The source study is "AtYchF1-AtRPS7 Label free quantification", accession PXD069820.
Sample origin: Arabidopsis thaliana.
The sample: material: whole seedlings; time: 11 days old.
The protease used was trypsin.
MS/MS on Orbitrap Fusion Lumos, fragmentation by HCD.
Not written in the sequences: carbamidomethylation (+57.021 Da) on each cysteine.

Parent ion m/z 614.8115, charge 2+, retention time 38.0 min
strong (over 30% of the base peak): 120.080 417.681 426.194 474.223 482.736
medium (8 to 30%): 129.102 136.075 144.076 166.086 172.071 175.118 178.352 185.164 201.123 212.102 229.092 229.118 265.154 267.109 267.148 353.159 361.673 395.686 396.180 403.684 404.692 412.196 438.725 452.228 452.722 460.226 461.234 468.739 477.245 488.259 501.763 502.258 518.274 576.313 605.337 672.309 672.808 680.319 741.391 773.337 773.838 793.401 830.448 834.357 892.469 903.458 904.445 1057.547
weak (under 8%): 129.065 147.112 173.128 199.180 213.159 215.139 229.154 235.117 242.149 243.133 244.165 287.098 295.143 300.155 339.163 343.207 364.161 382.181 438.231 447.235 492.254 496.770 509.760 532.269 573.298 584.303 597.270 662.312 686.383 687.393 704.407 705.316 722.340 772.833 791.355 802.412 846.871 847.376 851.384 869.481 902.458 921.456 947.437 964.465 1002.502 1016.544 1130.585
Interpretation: (carb)-QGMKPHELVF [probable, 85%]
Elemental formula: C55H85N15O15S
Theoretical neutral mass: 1227.6070 Da
Precursor mass error: +1.2 ppm
Explained intensity: 47%
Backbone bonds with an ion: 8 of 9
Observed mass: 1227.608 Da
Assignments:
120.080  imm(F)
144.076  a1
166.086  y1
172.071  b1
185.164  int. LV-CO
213.159  int. LV
215.139  int. EL-CO
229.092  b2
235.117  int. PH
243.133  int. EL
265.154  y2
267.109  int. HE
353.159  b6-NH3++
361.673  b6++
364.161  int. PHE
417.681  b7-NH3++
426.194  b7++
474.223  b8-NH3++
477.245  int. PHEL
482.736  b8++
492.254  y8-NH3++
532.269  b9++
576.313  int. PHELV
705.316  b6-NH3
722.340  b6
741.391  y6
834.357  b7-NH3
851.384  b7
869.481  y7
947.437  b8-NH3
964.465  b8
1057.547  y9